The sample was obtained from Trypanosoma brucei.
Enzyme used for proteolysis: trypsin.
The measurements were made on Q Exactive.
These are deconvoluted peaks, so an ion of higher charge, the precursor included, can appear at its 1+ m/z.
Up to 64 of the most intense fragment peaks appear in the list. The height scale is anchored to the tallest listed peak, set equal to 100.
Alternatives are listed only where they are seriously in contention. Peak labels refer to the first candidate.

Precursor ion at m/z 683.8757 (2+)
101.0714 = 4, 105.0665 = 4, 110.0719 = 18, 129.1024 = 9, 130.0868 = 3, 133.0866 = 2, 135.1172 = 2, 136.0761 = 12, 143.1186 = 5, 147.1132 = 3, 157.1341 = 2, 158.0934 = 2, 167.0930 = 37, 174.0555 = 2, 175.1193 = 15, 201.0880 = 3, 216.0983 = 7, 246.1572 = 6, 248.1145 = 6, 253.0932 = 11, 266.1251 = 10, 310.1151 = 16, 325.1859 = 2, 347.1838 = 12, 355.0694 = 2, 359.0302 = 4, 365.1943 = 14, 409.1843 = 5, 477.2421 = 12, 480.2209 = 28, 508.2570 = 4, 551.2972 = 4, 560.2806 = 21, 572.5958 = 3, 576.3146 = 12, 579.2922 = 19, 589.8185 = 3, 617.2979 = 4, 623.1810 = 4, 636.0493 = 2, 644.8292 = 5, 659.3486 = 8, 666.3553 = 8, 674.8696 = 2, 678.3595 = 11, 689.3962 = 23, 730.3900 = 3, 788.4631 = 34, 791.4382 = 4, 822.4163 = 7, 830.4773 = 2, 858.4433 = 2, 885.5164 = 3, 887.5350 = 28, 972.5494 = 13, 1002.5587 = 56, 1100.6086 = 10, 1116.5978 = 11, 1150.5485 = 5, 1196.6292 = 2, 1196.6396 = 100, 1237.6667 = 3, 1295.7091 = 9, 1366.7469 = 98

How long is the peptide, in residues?
Number of residues: 13.

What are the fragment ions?
m/z 175.1193: y1 +R
m/z 477.2421: y5
m/z 576.3146: y6 +V
m/z 689.3962: y7 +L
m/z 788.4631: y8 +V
m/z 887.5350: y9 +V
m/z 1002.5587: y10 +D
m/z 1196.6396: y11 +H[+57.0215]
m/z 1295.7091: y12 +V
m/z 365.1943: b3 +AVH[+57.0215]
m/z 480.2209: b4 +D
m/z 579.2922: b5 +V
m/z 678.3595: b6 +V
m/z 791.4382: b7 +L
m/z 158.0934: y1-17
m/z 589.8185: y11-18^2+
m/z 347.1838: b3-18
m/z 143.1186: a2
m/z 551.2972: a5
m/z 674.8696: precursor-18^2+
m/z 1366.7469: precursor
m/z 310.1151: internal H[+57.0215]D
m/z 409.1843: internal VH[+57.0215]D
m/z 110.0719: imm H

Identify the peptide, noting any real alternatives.
AVH[+57.0215]DVVLVGGSTR [strong]